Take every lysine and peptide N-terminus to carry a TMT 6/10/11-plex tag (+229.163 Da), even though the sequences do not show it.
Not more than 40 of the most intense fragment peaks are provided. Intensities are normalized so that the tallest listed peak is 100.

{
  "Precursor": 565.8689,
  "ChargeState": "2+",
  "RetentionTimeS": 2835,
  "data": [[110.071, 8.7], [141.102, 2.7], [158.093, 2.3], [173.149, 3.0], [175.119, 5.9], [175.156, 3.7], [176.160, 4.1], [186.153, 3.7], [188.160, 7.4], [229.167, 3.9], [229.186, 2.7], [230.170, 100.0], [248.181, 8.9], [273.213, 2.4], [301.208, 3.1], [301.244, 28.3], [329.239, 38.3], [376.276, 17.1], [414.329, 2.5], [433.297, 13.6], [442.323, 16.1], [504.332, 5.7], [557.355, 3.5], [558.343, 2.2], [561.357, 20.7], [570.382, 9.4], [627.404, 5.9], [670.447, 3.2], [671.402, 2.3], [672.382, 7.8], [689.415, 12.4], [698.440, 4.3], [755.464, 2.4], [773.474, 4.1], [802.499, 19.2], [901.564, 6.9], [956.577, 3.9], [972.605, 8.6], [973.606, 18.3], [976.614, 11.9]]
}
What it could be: {"VIQGAGK": 0.99}
Mods: only the fixed ones
Calculated monoisotopic mass: 1129.7225 Da
Precursor error: +0.7 ppm
Bonds covered: 6 of 6
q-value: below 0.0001
From protein: Zinc finger and BTB domain-containing protein 7A (ZBTB7A, O95365)
Precursor neutral mass: 1129.723 Da
Annotation: intact tag at 230.170; b(1) at 329.239; a(1) at 301.244; y(4) at 561.357; y(6) at 802.499; y(1) at 376.276; b(2) at 442.323; y(2) at 433.297; y(5) at 689.415; b(3) at 570.382; b(4) at 627.404; y(3) at 504.332; b(5) at 698.440; precursor-NH3(2+) at 557.355; a(5) at 670.447; a(2) at 414.329; b(6) at 755.464

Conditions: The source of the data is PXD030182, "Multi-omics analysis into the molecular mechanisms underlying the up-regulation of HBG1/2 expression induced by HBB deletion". The biological material was derived from Homo sapiens. The peptides come from proteins digested with trypsin. The instrument in this experiment was LTQ Orbitrap; ions were fragmented by HCD.